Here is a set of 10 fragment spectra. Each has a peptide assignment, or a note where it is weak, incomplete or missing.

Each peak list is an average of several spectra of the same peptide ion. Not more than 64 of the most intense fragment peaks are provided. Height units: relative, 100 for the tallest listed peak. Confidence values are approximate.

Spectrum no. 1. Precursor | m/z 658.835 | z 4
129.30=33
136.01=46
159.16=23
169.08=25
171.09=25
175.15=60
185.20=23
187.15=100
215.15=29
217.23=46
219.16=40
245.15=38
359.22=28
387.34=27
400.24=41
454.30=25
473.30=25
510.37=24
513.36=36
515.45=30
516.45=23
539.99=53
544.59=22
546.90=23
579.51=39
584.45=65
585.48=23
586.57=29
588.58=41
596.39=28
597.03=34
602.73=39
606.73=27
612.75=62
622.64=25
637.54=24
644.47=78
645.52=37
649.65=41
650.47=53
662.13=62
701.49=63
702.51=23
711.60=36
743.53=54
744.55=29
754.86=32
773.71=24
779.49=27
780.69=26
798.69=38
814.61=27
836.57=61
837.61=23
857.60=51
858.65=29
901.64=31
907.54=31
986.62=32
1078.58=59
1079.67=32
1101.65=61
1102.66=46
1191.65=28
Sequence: VYHIAPPGTTSSVMLGNAGEAEFRK, 99%
Annotated peaks:
immonium Y: 136.01
b3: 400.24
y8(2+): 454.30
b4: 513.36
y10(2+): 539.99
y4: 579.51
b5: 584.45
b5 iso1: 585.48
y11(2+): 596.39
b12(2+): 606.73
y5: 650.47
y12(2+): 662.13
y13(2+): 711.60
y14(2+): 754.86
y6: 779.49
y15(2+): 798.69
y7: 836.57
y7 iso1: 837.61
y8: 907.54
y10: 1078.58
y10 iso1: 1079.67
y11: 1191.65

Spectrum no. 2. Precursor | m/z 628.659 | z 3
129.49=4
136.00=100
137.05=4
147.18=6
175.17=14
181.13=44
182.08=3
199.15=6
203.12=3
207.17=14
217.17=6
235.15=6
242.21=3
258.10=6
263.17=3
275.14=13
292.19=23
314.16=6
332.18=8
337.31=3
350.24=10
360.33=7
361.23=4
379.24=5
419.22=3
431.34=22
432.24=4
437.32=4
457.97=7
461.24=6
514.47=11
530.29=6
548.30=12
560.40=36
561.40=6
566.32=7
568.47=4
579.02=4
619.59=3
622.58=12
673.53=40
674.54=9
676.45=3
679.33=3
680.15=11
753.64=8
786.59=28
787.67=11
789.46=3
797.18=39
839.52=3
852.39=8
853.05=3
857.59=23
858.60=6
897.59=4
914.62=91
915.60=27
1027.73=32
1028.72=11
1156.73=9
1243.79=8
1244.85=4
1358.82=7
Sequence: YQSFDSEIGALIEVVTL, 99%
Annotated peaks:
immonium Y: 136.00
b2-NH3: 275.14
b2: 292.19
y3: 332.18
b3: 379.24
y4: 431.34
y4 iso1: 432.24
b9(2+): 514.47
y5: 560.40
y5 iso1: 561.40
y6: 673.53
y6 iso1: 674.54
y7: 786.59
y7 iso1: 787.67
y8: 857.59
y8 iso1: 858.60
y9: 914.62
y9 iso1: 915.60
y10: 1027.73
y10 iso1: 1028.72
y11: 1156.73
y12: 1243.79
y12 iso1: 1244.85
y13: 1358.82

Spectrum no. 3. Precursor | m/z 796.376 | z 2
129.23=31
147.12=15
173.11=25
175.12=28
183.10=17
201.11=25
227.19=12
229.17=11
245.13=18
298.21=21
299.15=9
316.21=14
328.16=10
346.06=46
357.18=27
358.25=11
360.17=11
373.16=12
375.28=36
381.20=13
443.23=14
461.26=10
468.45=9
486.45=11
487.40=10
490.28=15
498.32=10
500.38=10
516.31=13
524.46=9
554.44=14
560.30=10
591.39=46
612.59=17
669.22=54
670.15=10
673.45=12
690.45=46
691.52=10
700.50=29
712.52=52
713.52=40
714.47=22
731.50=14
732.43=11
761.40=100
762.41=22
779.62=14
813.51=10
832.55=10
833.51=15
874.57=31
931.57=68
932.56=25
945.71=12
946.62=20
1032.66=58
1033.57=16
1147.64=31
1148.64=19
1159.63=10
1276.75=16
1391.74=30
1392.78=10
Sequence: VTDEDTGLAVTDAER, 99%
Annotated peaks:
y1: 175.12
b2-H2O: 183.10
b2: 201.11
b3-H2O: 298.21
b3: 316.21
y3: 375.28
y7(2+): 381.20
y4: 490.28
b5: 560.30
y5: 591.39
y6-NH3: 673.45
y6: 690.45
y6 iso1: 691.52
y7: 761.40
y7 iso1: 762.41
b8-H2O: 813.51
y8: 874.57
y9: 931.57
y9 iso1: 932.56
y10: 1032.66
y10 iso1: 1033.57
y11: 1147.64
y11 iso1: 1148.64
y12: 1276.75
y13: 1391.74
y13 iso1: 1392.78

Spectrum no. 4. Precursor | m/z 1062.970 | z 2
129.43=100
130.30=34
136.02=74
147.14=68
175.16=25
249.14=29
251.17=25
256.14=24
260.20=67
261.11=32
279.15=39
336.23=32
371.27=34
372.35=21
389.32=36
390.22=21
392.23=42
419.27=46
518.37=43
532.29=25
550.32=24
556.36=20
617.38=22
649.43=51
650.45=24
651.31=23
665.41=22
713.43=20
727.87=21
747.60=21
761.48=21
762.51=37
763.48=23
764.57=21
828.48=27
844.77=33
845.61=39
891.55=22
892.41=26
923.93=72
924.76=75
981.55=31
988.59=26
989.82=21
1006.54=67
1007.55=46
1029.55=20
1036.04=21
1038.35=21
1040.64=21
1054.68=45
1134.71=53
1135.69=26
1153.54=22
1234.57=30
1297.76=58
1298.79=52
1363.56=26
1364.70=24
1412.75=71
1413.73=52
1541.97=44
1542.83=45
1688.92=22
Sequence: YDGTFEDYKDELMEEIK, 99%
Annotated peaks:
y1: 147.14
a2: 251.17
y2: 260.20
b2: 279.15
b3: 336.23
y3-H2O: 371.27
y3: 389.32
b4-H2O: 419.27
y4: 518.37
a5: 556.36
y5: 649.43
y5 iso1: 650.45
b6: 713.43
y6: 762.51
y6 iso1: 763.48
b7: 828.48
y7: 891.55
y15(2+): 923.93
y16(2+): 981.55
y8-H2O: 988.59
y8: 1006.54
y8 iso1: 1007.55
y9: 1134.71
y9 iso1: 1135.69
b10: 1234.57
y10: 1297.76
y10 iso1: 1298.79
b11: 1363.56
b11 iso1: 1364.70
y11: 1412.75
y11 iso1: 1413.73
y12: 1541.97
y12 iso1: 1542.83
y13: 1688.92

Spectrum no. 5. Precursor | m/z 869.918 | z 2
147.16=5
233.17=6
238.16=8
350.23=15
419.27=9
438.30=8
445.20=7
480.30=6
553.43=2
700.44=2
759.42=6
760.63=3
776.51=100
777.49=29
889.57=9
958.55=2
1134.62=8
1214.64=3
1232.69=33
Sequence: YADSAPSASIPAFQDAK, 90%
Annotated peaks:
y1: 147.16
b3: 350.23
b4-H2O: 419.27
y8(2+): 445.20
a5: 480.30
y7-NH3: 759.42
y7: 776.51
y7 iso1: 777.49
y8: 889.57
y9-H2O: 958.55
y11: 1134.62
y12-NH3: 1214.64

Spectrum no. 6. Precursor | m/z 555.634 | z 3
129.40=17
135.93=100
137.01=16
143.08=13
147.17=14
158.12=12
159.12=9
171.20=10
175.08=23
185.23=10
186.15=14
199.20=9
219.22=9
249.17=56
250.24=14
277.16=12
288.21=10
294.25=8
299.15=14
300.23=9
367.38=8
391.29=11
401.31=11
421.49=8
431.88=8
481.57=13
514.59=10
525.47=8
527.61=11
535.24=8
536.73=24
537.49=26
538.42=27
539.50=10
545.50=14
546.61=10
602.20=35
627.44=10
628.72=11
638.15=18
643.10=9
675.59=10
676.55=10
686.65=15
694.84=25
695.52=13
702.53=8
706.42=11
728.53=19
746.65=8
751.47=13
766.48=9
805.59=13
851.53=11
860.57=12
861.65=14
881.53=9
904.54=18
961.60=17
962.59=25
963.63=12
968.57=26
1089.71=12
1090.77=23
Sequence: YLNAIQ[Deamidated]TNAHHLIR, 50% / YLNAIQTN[Deamidated]AHHLIR, 45%
Annotated peaks under the best match:
immonium Y: 135.93
y1-NH3: 158.12
y1: 175.08
a2: 249.17
b2: 277.16
y2: 288.21
b3: 391.29
y3: 401.31
y8(2+): 481.57
y4: 538.42
y4 iso1: 539.50
y10(2+): 602.20
y11(2+): 638.15
y5: 675.59
y12(2+): 694.84
y6-H2O: 728.53
y6: 746.65
y13(2+): 751.47
b7: 805.59
y7: 860.57
y8: 961.60
y9: 1090.77

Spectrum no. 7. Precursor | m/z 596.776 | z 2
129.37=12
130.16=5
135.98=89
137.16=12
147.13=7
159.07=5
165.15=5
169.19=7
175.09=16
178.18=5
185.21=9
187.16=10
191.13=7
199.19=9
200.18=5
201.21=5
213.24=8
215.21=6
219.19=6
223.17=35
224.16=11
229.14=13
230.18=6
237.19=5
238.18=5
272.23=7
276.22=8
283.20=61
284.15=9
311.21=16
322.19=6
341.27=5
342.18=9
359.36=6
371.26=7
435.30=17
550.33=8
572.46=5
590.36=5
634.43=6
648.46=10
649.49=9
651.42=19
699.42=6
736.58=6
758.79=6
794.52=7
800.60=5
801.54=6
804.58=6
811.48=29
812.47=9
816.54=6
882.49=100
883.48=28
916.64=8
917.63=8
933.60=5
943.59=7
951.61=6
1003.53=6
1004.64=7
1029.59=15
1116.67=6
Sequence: YFAC[Carbamidomethyl]TDLFR, 99%
Annotated peaks:
y1: 175.09
a2: 283.20
b2: 311.21
y2: 322.19
y3: 435.30
y4: 550.33
y5-NH3: 634.43
y5: 651.42
y6: 811.48
y6 iso1: 812.47
y7: 882.49
y7 iso1: 883.48
y8: 1029.59

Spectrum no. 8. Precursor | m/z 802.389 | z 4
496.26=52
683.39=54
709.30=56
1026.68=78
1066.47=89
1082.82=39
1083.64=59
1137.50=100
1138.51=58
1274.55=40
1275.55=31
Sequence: YVPETLMHALTELESAFHALATDDEFQK, 60% / none of these, 40%
Annotated peaks:
y18(2+): 1026.68
y9: 1066.47
y19(2+): 1082.82
y10: 1137.50
y10 iso1: 1138.51
y11: 1274.55
y11 iso1: 1275.55

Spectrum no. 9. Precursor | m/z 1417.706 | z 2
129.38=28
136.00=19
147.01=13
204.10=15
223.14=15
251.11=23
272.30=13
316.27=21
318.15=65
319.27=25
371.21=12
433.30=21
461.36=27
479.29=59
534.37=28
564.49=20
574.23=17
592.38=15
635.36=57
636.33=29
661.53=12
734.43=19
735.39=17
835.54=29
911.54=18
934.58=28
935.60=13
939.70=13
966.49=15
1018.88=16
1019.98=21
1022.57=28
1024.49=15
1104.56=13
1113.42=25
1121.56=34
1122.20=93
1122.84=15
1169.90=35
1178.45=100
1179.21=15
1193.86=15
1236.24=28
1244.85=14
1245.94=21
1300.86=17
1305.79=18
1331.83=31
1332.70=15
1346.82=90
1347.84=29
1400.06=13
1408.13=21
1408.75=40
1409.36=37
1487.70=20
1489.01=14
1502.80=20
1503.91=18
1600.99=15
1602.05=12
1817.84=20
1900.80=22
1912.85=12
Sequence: YSIDLPTNLSEIRPGQ[Deamidated]DVTVTTDNGK, 75% / YSIDLPTN[Deamidated]LSEIRPGQDVTVTTDNGK, 25%
Annotated peaks under the best match:
y1: 147.01
y2: 204.10
a2: 223.14
b2: 251.11
y3: 318.15
y4: 433.30
b4-H2O: 461.36
b4: 479.29
y5: 534.37
a5: 564.49
b5-H2O: 574.23
b5: 592.38
y6: 635.36
y6 iso1: 636.33
a6: 661.53
y7: 734.43
y8: 835.54
y9: 934.58
y9 iso1: 935.60
b10: 1104.56
y21(2+): 1122.20
y22-H2O(2+): 1169.90
y11: 1178.45
y23(2+): 1236.24
b12: 1346.82
b12 iso1: 1347.84
precursor-H2O(2+): 1408.75
y14: 1489.01
b13: 1502.80
b13 iso1: 1503.91
y17: 1817.84
b17: 1900.80

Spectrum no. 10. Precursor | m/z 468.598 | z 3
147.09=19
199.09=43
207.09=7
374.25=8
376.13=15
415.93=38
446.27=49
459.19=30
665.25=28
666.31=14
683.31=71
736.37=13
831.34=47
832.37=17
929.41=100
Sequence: VVYIVFSHQGVR, 90%
Annotated peaks:
b2: 199.09
y7(2+): 415.93
y4: 459.19
y6-H2O: 665.25
y6-H2O iso1: 666.31
y6: 683.31
y8: 929.41

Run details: The material is from Zea mays. Fragmentation technique: HCD. Fragments were measured at unit resolution, so match them within 0.5 m/z.